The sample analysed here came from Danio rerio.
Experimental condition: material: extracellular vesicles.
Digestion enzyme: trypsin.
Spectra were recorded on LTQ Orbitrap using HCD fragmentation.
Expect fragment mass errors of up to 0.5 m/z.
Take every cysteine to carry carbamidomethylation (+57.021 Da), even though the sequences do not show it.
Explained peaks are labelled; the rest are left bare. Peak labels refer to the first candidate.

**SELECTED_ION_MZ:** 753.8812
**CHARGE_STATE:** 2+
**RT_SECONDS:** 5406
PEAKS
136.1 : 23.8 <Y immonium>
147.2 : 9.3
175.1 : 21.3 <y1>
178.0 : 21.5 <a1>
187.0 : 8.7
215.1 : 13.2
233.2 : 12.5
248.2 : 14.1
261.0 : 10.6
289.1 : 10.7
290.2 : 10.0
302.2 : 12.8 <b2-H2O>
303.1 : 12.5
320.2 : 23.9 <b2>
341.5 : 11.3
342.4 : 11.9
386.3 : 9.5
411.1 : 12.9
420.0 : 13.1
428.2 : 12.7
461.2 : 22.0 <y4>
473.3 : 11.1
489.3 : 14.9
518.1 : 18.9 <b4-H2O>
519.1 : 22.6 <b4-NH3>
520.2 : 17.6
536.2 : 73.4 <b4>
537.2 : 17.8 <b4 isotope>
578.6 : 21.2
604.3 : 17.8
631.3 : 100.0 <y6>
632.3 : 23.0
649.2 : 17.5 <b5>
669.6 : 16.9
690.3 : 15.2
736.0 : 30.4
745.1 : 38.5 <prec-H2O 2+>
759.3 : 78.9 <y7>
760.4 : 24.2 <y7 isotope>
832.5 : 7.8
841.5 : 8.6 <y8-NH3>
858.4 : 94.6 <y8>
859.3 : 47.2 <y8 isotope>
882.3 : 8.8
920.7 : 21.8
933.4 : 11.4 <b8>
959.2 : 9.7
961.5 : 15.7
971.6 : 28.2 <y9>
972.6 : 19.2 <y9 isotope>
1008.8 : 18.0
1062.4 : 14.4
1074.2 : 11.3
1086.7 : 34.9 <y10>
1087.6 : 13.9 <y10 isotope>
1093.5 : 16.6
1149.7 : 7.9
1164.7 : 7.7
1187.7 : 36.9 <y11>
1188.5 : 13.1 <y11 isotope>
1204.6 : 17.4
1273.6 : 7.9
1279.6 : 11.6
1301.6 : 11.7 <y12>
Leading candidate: [Acetyl]-YNTDIVQGLTNAR
Reliability: likely
Other candidates: none found